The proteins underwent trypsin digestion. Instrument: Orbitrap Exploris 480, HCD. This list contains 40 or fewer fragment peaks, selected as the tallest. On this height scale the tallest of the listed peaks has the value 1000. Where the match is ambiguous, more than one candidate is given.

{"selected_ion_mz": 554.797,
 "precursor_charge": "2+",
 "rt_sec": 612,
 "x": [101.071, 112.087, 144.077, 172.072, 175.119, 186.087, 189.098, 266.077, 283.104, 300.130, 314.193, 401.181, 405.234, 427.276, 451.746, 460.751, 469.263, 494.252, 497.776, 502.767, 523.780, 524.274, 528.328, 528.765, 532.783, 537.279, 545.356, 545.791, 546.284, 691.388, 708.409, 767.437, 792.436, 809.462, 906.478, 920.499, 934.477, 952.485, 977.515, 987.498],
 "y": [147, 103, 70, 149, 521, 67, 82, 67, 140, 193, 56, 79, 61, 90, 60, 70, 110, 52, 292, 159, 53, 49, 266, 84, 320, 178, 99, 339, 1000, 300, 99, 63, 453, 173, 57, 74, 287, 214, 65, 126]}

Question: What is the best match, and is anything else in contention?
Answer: NGQTYTIRR 99%

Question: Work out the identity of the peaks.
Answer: 101.071 [imm. Q] | 112.087 [imm. R-NH3] | 144.077 [a_2] | 172.072 [b_2] | 175.119 [y_1] | 186.087 [int GQ] | 283.104 [b_3-NH3] | 300.130 [b_3] | 314.193 [y_2-NH3] | 401.181 [b_4] | 405.234 [y_6++] | 427.276 [y_3-NH3] | 460.751 [y_7-NH3++] | 469.263 [y_7++] | 497.776 [y_8++] | 528.328 [y_4-NH3] | 545.356 [y_4] | 545.791 [prec-H2O++] | 546.284 [prec-NH3++] | 691.388 [y_5-NH3] | 708.409 [y_5] | 792.436 [y_6-NH3] | 809.462 [y_6] | 906.478 [a_8] | 920.499 [y_7-NH3] | 934.477 [b_8] | 977.515 [y_8-NH3]

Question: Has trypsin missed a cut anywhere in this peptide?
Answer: 1 missed, following R8.